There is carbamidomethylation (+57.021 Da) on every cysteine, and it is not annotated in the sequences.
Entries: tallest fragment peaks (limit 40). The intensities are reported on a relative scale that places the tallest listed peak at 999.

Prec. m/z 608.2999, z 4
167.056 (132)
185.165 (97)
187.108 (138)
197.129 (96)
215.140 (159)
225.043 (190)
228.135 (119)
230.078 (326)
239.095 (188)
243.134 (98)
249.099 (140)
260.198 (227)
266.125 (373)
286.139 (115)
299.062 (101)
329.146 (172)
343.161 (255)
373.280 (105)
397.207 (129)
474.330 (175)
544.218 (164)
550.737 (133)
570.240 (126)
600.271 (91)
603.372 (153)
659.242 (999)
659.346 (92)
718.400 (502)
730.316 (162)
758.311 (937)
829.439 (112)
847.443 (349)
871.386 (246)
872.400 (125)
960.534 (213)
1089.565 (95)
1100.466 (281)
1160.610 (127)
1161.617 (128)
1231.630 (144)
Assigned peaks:
197.129: internal TL-H2O
215.140: internal TL
228.135: internal LN
230.078: internal ND
243.134: internal EL
249.099: b2-NH3+
260.198: y2+
266.125: b2+
286.139: internal DVA
329.146: internal NDV
343.161: internal LND
373.280: y3+
474.330: y4+
544.218: b4+
550.737: b9++
600.271: b10++
603.372: y5+
659.242: b5+
718.400: y6+
730.316: a6+
758.311: b6+
829.439: y7-H2O+
847.443: y7+
960.534: y8+
1089.565: y9+
1100.466: b9+
1160.610: y10+
1161.617: y10+ isotope
Candidates:
1. HQYDDVLNDVAAELEDETLLK 99%
Modified residues: none | Mass error: +4.4 ppm | Share of listed intensity explained: 80% | Bonds covered: 15 of 20 | Order not fixed by the main ion series: H1-Q2, Y3-D4, L7-D9, L20-K21

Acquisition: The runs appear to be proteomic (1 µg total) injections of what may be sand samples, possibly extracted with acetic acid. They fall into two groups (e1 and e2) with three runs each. Protein cleavage by trypsin. Fragmentation used: HCD.